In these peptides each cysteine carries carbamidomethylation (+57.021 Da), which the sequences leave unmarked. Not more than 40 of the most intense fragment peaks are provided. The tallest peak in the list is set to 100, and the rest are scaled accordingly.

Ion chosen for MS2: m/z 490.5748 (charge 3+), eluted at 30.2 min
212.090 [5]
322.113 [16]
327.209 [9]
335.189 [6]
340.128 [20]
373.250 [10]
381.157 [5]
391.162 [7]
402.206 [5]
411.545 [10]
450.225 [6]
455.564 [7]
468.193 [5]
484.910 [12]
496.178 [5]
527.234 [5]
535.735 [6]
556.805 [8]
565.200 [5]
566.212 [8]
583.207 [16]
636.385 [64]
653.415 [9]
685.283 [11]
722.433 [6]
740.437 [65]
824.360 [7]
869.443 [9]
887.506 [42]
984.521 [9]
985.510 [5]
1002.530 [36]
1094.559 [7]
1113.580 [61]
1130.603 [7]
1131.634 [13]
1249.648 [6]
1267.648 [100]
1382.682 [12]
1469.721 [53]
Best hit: unknown

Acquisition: Organism: Flavobacterium johnsoniae. The peptides result from digestion with trypsin. Acquisition was done on timsTOF Pro.